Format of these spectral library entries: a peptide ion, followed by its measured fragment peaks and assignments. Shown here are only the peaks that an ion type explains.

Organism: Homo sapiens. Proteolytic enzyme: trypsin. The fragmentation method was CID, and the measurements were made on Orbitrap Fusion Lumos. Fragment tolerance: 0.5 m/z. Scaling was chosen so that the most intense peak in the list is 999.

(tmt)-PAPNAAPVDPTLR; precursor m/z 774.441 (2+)
1062.70 (999) b9
486.36 (795) y4
1150.72 (119) y11
751.52 (103) b6
398.31 (57) b2
468.36 (45) y4-H2O
680.48 (33) b5
797.52 (31) y7
370.34 (24) a2
765.78 (22) precursor-H2O^2
947.64 (19) b8
1373.87 (19) b12
609.40 (13) b4
1045.65 (13) b9-NH3
752.53 (12) b6+i
Probability: 99%

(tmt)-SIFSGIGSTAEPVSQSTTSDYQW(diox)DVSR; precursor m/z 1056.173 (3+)
1279.70 (999) b11
944.57 (436) y16^2
1150.75 (242) b10
1475.83 (238) b13
1187.58 (231) y9
676.33 (225) y5-H2O
1237.07 (217) b22^2
834.52 (191) b6
1288.61 (184) y10
981.77 (175) b18-H2O^2
1280.84 (158) b11+i
1009.15 (139) y17^2
1100.49 (137) y8
889.56 (136) b16^2
1346.15 (130) b23^2
1079.72 (129) b9
1887.89 (88) y16
1496.80 (79) b26^2
1453.21 (78) b25^2
1389.56 (77) y11
985.46 (76) y7
1690.93 (72) b15
694.34 (68) y5
891.64 (64) b7
1167.02 (63) y21^2
476.36 (59) y4
978.56 (54) b8
1394.71 (54) b24-H2O^2
822.52 (52) y6
721.51 (48) b5
1562.85 (45) b14
1270.69 (44) y10-H2O
577.38 (41) b3
Probability: 90%

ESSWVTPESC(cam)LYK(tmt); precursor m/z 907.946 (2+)
1125.70 (999) y7
1226.66 (557) y8
672.38 (221) b6-H2O
589.29 (91) b5
690.34 (90) b6
654.35 (86) y9-H2O^2
1325.88 (81) y9
376.26 (80) y1
472.20 (80) b4-H2O
812.58 (70) y4
571.32 (66) b5-H2O
539.40 (65) y2
561.25 (63) a5
1439.71 (43) b12
652.47 (37) y3
1003.48 (33) b9
1107.74 (32) y7-H2O
769.38 (30) b7-H2O
759.45 (26) a7
1028.53 (23) y6
Probability: 99%

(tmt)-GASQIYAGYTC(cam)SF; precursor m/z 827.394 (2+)
686.46 (999) b5
1140.70 (918) b9
805.37 (852) y7
514.20 (838) y4
920.59 (797) b7
849.57 (758) b6
734.33 (638) y6
968.43 (427) y8
677.43 (304) y5
413.23 (237) y3
1241.73 (234) b10
977.60 (210) b8
573.44 (149) b4
716.26 (116) y6-H2O
414.25 (65) y3+i
Probability: 99%

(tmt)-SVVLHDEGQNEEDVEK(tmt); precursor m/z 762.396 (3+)
719.66 (999) b11^2
841.76 (859) b13^2
505.47 (744) y2
655.14 (614) b10^2
598.08 (482) b9^2
955.95 (360) b15^2
848.51 (343) y5
628.49 (329) b4
376.36 (307) y1
440.99 (279) b6^2
604.40 (269) y3
849.59 (192) y5+i
1091.60 (169) y7
506.44 (166) y2+i
534.10 (146) b8^2
515.39 (142) b3
1092.63 (141) y7+i
977.63 (140) y6
629.42 (136) b4+i
605.46 (130) y3+i
829.74 (127) y12^2
880.58 (107) b6
978.61 (101) y6+i
1276.64 (100) y9
1277.68 (71) y9+i
959.57 (68) y6-H2O
737.54 (68) a5
830.46 (58) y5-H2O
416.33 (58) b2
1009.62 (56) b7
703.48 (53) y10^2
Probability: 99%